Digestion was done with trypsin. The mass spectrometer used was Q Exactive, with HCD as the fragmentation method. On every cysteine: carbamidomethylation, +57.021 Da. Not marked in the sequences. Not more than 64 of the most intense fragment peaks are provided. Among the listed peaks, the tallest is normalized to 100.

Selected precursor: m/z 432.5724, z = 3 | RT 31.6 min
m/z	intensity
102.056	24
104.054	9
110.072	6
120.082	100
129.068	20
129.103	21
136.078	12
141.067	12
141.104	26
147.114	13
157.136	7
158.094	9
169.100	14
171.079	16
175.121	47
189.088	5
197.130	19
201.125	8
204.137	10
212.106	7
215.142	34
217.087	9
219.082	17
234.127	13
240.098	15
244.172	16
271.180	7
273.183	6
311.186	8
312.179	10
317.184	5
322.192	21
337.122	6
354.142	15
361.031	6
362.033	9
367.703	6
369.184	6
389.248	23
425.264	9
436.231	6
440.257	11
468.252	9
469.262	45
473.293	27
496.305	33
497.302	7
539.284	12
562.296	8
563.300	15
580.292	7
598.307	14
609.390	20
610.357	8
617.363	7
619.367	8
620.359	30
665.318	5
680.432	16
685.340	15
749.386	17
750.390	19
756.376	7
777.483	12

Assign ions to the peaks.
175.121 y1 +R; 312.179 y2 +H; 425.264 y3 +I; 496.305 y4 +A; 609.390 y5 +I; 680.432 y6 +A; 777.483 y7 +P; 389.248 y7++; 158.094 y1-NH3; 240.098 b2-H2O; 354.142 b3-H2O; 102.056 a1; 322.192 internal AIH; 110.072 imm(H); 120.082 imm(F)

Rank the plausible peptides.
{"EQNFPAIAIHR": "near certain, 99%"}

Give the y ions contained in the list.
y1, y2, y3, y4, y5, y6 and y7.

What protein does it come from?
ATP-dependent RNA helicase DDX39A (DDX39A, O00148), residues 308 to 318; number of other genes with the same peptide: 1.

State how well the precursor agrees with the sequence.
That is an error of +13.2 ppm, since the calculated m/z is 432.5667.

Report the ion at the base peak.
The peak at m/z 120.082 belongs to imm(F), i.e. the immonium ion of phenylalanine.